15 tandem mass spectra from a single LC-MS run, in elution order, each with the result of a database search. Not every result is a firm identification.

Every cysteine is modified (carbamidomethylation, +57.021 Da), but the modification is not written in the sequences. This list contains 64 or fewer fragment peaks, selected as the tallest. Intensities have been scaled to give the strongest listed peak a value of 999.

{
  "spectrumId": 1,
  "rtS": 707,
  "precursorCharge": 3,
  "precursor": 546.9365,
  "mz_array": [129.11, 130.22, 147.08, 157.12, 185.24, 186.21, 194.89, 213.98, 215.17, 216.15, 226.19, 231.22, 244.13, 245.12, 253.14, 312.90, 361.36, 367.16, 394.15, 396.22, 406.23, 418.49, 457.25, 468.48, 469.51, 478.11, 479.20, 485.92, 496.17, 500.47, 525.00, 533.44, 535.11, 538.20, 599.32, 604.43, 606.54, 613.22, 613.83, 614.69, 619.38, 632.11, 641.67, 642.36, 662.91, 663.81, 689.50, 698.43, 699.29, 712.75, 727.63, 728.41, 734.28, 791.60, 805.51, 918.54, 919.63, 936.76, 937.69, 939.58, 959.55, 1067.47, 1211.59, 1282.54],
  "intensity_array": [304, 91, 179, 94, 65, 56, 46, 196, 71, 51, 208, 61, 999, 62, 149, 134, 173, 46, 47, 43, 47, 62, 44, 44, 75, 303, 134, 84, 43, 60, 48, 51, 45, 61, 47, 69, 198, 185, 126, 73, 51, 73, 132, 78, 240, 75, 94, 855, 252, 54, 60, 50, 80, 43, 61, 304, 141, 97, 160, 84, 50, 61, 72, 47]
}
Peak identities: b2 at 185.24; y14+++ at 485.92; b13++ at 604.43; b8 at 641.67; b11 at 936.76
Proposed sequence: ALGAAADASHADRQER - 0.50; or other - 0.50

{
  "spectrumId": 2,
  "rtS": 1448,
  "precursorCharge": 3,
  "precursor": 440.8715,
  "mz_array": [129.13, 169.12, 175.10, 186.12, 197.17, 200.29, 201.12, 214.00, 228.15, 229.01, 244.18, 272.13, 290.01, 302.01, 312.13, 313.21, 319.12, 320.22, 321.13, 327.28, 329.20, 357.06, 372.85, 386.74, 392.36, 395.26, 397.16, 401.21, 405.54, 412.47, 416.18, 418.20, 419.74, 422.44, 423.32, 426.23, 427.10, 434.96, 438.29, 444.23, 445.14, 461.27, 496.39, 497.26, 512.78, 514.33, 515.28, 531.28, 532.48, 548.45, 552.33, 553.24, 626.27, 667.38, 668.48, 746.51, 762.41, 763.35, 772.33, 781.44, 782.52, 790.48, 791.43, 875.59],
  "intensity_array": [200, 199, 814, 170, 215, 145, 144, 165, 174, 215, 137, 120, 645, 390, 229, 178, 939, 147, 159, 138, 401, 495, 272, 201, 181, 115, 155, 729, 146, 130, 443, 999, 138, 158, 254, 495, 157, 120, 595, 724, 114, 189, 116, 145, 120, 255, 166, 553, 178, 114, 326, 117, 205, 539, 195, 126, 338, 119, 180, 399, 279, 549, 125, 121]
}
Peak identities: nothing assigned
Proposed sequence: unassigned

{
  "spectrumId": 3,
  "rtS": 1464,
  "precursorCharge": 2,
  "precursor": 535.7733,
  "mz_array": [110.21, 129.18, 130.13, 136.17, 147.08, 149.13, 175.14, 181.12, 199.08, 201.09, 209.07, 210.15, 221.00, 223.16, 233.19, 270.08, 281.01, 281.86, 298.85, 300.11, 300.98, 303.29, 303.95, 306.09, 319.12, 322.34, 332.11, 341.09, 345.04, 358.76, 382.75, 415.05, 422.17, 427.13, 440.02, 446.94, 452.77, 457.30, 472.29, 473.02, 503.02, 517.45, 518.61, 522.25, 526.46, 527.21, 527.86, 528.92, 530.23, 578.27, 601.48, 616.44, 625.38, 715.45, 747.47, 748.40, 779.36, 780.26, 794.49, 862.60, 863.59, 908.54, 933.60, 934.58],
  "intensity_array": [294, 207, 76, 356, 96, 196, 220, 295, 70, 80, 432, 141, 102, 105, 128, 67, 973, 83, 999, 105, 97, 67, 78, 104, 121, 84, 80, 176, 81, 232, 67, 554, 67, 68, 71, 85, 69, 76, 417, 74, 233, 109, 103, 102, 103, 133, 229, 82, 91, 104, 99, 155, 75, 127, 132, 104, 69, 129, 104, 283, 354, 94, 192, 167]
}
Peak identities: nothing assigned
Proposed sequence: no peptide assigned

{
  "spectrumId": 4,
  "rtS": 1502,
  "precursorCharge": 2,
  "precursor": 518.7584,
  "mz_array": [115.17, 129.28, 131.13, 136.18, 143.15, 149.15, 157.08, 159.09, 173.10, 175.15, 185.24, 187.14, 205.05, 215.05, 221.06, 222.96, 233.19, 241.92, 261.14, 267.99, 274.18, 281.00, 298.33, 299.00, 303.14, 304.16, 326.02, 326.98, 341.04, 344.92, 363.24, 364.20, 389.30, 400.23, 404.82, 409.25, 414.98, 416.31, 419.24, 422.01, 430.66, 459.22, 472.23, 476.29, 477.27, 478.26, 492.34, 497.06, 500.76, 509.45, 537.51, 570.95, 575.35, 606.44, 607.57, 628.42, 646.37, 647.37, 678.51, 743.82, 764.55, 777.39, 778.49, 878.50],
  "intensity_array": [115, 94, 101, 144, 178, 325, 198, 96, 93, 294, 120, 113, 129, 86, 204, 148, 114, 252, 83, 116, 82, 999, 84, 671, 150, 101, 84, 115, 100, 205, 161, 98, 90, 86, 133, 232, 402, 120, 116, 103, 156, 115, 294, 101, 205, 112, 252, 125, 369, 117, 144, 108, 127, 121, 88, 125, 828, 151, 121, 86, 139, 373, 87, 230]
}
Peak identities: nothing assigned
Proposed sequence: unidentified

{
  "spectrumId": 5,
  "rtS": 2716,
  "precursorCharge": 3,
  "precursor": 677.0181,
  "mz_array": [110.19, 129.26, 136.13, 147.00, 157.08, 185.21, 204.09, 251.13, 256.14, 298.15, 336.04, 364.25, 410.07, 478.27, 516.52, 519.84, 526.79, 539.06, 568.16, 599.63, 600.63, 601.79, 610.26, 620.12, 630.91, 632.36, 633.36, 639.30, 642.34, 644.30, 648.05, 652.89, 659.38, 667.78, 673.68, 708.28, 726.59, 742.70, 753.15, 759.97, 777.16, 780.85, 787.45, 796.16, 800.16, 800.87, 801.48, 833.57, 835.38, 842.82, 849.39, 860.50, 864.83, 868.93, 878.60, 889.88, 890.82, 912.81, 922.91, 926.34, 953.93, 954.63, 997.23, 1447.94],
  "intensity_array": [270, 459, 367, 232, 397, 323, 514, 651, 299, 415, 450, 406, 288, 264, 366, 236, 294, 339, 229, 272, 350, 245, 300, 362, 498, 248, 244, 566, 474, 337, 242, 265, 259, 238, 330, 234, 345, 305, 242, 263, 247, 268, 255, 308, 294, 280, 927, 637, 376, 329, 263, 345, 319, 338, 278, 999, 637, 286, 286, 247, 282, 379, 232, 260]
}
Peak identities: Imm-H at 110.19; y1 at 147.00; y2 at 204.09; b2 at 251.13; b3 at 364.25; y10++ at 539.06; y6 at 659.38; y12++ at 667.78; b13++ at 742.70; b14++ at 800.16; y15++ at 833.57; b15++ at 849.39; y8 at 860.50; y16++ at 889.88; y13 at 1447.94
Proposed sequence: LHIAFNEKDTSNLDVQGK - 0.95

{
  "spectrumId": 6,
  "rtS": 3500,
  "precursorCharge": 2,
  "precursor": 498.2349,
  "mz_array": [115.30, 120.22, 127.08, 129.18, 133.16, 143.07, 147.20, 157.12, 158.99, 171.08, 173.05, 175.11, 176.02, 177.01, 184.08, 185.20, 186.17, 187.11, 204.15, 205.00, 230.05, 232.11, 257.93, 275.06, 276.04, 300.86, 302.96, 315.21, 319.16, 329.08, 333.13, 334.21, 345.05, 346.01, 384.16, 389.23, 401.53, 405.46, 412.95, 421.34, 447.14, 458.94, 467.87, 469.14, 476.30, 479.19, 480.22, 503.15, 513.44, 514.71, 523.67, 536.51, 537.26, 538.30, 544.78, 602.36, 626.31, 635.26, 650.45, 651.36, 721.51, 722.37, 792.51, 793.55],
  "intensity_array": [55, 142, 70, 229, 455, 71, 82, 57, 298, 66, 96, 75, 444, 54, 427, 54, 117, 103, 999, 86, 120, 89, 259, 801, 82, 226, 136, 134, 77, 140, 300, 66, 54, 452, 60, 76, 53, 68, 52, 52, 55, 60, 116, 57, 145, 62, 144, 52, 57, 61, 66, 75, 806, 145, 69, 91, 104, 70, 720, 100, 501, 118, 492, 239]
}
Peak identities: nothing assigned
Proposed sequence: unassigned

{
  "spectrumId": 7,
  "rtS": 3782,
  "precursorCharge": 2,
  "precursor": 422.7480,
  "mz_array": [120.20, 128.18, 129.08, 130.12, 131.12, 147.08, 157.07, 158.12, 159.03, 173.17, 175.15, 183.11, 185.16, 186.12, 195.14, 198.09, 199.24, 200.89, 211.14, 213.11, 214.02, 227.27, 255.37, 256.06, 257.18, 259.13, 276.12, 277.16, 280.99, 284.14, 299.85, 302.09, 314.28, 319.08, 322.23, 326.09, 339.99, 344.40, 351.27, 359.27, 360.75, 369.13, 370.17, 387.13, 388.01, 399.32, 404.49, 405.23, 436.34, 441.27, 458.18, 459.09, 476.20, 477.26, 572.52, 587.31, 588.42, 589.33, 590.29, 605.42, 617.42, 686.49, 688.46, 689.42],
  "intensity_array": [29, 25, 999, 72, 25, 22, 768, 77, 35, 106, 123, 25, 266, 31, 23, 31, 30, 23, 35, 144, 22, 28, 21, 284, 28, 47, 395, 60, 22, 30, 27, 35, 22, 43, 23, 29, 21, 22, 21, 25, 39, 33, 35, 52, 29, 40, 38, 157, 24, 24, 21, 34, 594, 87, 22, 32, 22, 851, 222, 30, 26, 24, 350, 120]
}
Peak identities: nothing assigned
Proposed sequence: none found

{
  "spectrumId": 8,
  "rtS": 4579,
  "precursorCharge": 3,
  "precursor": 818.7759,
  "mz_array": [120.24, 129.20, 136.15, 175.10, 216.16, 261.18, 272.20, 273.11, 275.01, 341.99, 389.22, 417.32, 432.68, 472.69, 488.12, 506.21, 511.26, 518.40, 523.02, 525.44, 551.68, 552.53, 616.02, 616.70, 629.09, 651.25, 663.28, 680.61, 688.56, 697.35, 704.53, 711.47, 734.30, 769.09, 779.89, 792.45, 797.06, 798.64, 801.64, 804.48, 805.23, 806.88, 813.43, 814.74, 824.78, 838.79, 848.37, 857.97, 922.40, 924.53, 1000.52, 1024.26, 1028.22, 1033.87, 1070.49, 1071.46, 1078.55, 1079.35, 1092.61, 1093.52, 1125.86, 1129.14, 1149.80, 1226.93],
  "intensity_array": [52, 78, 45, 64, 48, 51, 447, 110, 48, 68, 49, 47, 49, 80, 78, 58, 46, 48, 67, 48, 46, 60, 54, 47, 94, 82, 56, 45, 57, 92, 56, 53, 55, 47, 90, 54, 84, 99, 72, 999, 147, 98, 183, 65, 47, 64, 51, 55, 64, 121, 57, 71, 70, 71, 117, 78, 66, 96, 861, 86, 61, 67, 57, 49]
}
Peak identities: nothing assigned
Proposed sequence: not identified

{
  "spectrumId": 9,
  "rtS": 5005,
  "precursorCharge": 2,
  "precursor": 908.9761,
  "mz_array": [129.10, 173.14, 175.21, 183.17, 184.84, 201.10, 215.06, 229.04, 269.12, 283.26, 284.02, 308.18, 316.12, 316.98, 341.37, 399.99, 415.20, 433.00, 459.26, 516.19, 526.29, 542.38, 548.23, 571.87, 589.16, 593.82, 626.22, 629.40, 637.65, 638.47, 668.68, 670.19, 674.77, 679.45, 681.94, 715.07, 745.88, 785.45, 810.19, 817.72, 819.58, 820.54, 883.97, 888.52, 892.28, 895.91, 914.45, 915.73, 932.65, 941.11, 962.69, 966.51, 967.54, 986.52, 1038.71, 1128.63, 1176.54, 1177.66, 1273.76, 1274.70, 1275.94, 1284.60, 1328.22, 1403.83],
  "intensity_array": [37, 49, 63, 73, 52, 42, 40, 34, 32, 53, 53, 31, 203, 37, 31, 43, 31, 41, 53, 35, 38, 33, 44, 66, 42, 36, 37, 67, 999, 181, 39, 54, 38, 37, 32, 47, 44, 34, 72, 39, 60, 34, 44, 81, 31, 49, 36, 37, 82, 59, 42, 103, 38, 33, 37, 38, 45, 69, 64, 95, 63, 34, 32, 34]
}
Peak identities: a2 at 173.14; y1 at 175.21; b2-H2O at 183.17; b2 at 201.10; b3 at 316.12; b4 at 415.20; b5-H2O at 526.29; y12++ at 637.65; y8 at 819.58; y8 13C at 820.54; y9 at 966.51; y9 13C at 967.54; a11 at 1128.63; y12 at 1273.76
Proposed sequence: SLDVEPPIFASVNVSSR - 0.95

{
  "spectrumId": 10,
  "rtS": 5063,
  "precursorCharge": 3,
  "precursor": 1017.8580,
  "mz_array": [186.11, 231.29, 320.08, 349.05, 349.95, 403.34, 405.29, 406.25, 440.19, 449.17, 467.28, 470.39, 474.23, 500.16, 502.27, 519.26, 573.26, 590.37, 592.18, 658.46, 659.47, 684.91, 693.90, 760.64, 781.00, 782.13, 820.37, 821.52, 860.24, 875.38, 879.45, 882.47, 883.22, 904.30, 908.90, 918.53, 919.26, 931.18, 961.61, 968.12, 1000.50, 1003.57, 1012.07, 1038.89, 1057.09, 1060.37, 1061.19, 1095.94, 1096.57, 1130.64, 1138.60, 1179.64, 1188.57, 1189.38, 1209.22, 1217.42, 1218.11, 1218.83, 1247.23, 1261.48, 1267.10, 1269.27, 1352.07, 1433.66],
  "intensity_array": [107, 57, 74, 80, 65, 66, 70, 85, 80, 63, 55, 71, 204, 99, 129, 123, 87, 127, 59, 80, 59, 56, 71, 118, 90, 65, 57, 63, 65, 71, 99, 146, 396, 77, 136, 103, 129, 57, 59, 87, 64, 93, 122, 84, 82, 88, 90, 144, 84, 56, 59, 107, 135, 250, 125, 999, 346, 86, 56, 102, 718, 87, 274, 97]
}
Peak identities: nothing assigned
Proposed sequence: unassigned

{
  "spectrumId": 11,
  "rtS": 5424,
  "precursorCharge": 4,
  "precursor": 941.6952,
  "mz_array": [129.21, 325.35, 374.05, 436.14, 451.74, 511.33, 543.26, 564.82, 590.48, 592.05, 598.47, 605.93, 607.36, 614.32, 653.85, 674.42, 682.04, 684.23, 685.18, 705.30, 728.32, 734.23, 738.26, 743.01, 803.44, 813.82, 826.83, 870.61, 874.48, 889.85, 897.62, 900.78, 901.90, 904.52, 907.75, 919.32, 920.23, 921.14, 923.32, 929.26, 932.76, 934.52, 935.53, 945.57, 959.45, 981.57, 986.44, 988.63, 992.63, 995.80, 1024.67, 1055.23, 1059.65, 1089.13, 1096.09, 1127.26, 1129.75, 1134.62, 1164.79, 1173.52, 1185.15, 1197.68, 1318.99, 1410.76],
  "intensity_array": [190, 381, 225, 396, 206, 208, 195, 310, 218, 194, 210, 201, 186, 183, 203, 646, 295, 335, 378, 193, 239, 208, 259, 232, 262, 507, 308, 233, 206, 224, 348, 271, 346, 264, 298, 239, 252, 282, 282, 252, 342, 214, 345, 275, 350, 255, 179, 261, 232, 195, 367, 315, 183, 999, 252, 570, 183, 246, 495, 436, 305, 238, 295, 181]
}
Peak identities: nothing assigned
Proposed sequence: unassigned

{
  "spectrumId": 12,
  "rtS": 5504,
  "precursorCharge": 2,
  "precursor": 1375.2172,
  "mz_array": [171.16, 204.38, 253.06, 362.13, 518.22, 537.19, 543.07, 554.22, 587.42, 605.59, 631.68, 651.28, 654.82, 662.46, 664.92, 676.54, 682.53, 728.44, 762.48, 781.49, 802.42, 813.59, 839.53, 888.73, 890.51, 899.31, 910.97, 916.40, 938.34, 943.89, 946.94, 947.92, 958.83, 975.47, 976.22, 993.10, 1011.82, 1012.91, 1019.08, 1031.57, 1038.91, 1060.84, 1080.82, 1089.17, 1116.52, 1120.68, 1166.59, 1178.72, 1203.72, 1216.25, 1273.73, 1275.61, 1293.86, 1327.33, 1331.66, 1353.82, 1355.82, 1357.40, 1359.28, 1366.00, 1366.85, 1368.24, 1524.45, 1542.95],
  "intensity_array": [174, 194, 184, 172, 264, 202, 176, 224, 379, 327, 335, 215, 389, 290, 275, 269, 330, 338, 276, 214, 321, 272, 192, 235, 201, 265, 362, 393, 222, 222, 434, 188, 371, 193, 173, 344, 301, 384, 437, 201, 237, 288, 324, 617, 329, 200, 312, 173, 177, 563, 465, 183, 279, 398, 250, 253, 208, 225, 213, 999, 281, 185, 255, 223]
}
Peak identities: nothing assigned
Proposed sequence: no peptide assigned

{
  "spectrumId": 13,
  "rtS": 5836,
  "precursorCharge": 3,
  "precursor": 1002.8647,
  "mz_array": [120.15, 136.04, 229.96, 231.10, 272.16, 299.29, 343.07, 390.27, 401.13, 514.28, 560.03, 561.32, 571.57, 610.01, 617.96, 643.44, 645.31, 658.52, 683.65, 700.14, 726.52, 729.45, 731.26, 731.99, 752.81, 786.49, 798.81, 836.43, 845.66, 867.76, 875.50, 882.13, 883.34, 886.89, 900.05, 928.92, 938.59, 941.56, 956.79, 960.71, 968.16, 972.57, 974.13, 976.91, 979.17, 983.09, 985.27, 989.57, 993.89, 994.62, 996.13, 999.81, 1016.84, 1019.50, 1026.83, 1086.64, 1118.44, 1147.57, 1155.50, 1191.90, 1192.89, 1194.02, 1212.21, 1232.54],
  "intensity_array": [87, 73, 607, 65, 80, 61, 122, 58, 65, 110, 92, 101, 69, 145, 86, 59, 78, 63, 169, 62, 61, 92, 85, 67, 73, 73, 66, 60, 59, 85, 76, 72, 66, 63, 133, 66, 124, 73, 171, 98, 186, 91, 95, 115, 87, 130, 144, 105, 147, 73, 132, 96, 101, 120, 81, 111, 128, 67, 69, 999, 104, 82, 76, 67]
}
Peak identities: nothing assigned
Proposed sequence: not identified

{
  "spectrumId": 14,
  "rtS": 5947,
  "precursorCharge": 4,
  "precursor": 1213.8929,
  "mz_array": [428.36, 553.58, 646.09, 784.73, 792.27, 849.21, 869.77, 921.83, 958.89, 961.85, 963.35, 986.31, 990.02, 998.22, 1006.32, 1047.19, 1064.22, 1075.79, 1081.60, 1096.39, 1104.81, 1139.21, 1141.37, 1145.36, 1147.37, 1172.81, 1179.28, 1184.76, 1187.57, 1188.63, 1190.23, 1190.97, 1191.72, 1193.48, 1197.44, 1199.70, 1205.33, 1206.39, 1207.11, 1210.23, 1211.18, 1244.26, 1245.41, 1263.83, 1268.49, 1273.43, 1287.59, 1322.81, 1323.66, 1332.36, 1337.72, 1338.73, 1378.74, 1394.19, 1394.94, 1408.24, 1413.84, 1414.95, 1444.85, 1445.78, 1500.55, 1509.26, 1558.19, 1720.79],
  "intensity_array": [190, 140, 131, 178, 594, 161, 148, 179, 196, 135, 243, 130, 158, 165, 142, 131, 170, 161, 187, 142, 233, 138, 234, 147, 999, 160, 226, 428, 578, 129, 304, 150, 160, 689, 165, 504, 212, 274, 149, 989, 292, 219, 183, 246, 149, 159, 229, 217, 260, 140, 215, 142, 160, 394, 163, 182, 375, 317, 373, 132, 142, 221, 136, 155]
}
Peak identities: nothing assigned
Proposed sequence: unassigned

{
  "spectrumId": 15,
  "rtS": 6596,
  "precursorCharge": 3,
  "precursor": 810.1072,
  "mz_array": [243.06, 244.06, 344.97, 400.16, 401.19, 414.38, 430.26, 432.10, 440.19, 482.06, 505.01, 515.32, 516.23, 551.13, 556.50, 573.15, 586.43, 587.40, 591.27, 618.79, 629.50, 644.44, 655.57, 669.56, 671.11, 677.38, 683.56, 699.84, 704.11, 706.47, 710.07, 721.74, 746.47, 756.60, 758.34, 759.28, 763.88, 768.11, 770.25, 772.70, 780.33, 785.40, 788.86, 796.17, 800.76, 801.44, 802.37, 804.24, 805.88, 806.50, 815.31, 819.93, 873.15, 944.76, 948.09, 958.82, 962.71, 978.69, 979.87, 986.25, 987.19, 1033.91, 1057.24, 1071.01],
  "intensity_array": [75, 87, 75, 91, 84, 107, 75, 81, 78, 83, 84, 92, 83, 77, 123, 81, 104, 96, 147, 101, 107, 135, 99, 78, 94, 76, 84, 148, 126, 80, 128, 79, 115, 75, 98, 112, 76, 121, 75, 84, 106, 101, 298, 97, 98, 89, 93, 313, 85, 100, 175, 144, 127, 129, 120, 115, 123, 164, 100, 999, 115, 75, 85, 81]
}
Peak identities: nothing assigned
Proposed sequence: no reliable match

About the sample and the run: Taxonomy: Methylorubrum extorquens PA1. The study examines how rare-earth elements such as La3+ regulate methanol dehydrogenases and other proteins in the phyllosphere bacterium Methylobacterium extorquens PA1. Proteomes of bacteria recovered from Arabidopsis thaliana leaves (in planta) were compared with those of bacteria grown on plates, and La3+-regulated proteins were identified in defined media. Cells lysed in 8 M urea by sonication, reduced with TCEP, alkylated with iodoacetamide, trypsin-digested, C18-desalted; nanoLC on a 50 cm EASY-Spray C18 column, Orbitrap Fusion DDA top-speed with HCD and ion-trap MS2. Peptides were generated by digestion with trypsin. Peptides were fragmented with HCD and the spectra were recorded on Orbitrap Fusion. Low-resolution MS/MS; allow 0.5 m/z on fragment masses.